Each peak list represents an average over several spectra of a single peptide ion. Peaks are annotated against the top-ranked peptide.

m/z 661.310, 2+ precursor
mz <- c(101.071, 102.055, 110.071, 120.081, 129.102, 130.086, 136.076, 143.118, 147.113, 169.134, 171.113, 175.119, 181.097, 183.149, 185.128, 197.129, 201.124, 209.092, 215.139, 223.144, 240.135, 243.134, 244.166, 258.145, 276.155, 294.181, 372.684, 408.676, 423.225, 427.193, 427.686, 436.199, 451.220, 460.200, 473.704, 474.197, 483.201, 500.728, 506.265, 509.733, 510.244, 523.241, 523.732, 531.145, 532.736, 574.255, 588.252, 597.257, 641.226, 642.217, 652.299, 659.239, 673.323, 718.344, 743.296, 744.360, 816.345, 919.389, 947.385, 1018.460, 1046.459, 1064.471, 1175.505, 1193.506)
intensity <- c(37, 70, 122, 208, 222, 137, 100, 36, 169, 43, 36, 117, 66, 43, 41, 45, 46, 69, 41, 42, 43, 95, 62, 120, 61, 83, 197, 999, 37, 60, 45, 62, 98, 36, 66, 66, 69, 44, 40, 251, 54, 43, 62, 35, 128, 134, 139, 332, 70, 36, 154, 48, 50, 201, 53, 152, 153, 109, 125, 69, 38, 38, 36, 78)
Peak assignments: 147.113 y1 +K | 506.265 y4 +MEV | 474.197 b5 | 588.252 b6 +N | 816.345 b8 +DI | 947.385 b9 +M | 1175.505 b11 +EV | 129.102 y1-H2O | 130.086 y1-NH3 | 919.389 a9 | 652.299 precursor-H2O++ | 102.055 Imm-E
Call: TMPGSNDIMEVK
Reliability: fairly confident
Could also be: TMPGSNDIMVEK - doubtful
Elemental formula: C54H92N14O20S2
Explained intensity: 22%
Protein: Putative ABC transporter periplasmic-binding protein YcjN (ycjN, P76042)
Position in protein: 241-252
Residues the ladder does not order: T1-S5, D7-I8, E10-V11

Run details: Sample from Escherichia coli. Ion dissociation was performed by HCD.